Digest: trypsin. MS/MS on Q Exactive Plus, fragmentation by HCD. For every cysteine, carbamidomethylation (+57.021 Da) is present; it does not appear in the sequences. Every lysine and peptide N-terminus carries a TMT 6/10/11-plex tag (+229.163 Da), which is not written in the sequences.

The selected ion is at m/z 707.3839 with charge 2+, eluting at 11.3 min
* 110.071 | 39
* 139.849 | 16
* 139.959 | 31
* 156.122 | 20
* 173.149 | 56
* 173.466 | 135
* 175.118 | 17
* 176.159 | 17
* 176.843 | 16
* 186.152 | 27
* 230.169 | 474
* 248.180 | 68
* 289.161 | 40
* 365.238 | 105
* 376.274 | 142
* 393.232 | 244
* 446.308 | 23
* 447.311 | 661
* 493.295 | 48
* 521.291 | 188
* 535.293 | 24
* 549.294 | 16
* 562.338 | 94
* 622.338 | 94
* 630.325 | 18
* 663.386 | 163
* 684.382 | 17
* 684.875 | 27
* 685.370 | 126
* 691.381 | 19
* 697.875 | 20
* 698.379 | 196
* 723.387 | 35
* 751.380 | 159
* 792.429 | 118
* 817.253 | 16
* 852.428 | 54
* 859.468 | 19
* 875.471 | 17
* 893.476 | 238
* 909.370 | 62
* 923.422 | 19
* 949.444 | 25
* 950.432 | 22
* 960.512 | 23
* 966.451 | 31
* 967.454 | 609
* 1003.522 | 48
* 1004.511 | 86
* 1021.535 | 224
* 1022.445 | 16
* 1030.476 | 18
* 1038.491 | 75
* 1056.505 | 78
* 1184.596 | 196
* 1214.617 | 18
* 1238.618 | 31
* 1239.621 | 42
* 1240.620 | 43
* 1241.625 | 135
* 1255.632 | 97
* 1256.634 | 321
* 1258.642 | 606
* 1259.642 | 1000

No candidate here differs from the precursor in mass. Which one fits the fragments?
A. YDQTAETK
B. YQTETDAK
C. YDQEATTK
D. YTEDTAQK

Chosen: B (YQTETDAK).

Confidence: 0.99
Fragment matches: cleaved tag at 230.169, a1 at 365.238, y1 at 376.274, b1 at 393.232, y2 at 447.311, a2 at 493.295, b2 at 521.291, y3 at 562.338, b3 at 622.338, y4 at 663.386, p-H2O^2 at 698.379, a4 at 723.387, b4 at 751.380, y5 at 792.429, b5 at 852.428, y6-H2O at 875.471, y6 at 893.476, b6-H2O at 949.444, b6-NH3 at 950.432, b6 at 967.454, y7-H2O at 1003.522, y7-NH3 at 1004.511, y7 at 1021.535, b7 at 1038.491